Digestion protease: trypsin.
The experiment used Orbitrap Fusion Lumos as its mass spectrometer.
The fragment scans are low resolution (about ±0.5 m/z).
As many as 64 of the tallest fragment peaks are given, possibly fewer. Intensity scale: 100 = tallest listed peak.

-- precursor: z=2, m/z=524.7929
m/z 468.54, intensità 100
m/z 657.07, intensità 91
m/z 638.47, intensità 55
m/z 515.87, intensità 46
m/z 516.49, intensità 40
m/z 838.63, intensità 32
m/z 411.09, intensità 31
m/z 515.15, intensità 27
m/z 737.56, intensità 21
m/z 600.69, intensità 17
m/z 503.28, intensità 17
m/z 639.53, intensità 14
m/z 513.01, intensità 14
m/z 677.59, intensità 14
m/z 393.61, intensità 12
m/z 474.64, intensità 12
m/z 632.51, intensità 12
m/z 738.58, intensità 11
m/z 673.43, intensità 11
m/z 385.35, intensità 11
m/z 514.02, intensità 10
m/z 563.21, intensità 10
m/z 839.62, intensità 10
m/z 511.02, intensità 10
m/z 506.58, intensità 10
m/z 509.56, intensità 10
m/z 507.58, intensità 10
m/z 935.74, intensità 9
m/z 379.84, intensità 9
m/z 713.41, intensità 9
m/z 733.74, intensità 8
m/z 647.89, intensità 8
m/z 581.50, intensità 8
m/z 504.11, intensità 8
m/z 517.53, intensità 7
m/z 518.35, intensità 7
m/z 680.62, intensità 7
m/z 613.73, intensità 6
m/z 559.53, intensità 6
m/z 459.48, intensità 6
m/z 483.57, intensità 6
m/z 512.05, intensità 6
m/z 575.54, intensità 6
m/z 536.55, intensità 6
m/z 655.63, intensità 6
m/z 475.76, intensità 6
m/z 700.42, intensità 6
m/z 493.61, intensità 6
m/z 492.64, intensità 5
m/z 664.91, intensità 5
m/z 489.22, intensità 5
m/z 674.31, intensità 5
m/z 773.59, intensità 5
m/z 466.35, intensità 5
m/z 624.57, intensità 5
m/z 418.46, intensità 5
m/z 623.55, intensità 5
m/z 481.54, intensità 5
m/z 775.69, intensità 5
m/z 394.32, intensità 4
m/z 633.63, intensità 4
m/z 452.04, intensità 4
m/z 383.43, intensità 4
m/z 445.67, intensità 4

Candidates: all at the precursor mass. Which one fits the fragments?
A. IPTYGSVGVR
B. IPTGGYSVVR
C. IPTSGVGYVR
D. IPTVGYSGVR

D.

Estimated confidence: 99%
Fragment assignments:
mz,ion
418.46,y(4)
581.50,y(5)
638.47,y(6)
737.56,y(7)
838.63,y(8)
935.74,y(9)
775.69,b(8)
700.42,b(7)-H2O
383.43,a(4)
411.09,y(8)-H2O++ or b(4)
468.54,b(5) or y(9)++
515.87,prec-H2O++
639.53,y(6) isotope
738.58,y(7) isotope
839.62,y(8) isotope